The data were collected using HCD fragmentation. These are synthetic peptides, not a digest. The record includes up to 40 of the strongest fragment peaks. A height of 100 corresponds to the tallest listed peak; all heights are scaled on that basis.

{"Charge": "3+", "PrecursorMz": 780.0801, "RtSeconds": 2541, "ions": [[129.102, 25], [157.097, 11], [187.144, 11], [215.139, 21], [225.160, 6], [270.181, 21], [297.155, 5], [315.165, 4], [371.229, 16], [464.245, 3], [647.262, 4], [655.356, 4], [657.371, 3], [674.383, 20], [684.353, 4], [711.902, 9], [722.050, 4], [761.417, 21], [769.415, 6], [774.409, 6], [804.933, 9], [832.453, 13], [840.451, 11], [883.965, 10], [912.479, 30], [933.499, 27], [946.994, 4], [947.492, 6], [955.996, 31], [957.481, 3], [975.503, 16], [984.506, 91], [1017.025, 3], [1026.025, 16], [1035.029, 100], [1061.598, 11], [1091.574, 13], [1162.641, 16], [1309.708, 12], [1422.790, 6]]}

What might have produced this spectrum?
GVITGSGSAADLFTKTASPLTTSR
Probability correct: 0.99

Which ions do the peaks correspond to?
129.102	a2
157.097	b2
187.144	internal-IT-CO
215.139	internal-IT
270.181	b3
371.229	b4
464.245	y4
655.356	y12 2+
674.383	y6
711.902	y13 2+
761.417	y7
769.415	y14 2+
774.409	precursor-NH3 3+
804.933	y15 2+
832.453	y8
840.451	y16 2+
883.965	y17 2+
912.479	y18 2+
933.499	y9
946.994	y19-H2O 2+
947.492	y19-H2O 2+ M+1
955.996	y19 2+
975.503	y20-H2O 2+
984.506	y20 2+
1026.025	y21-H2O 2+
1035.029	y21 2+
1061.598	y10
1091.574	y22 2+
1162.641	y11
1309.708	y12
1422.790	y13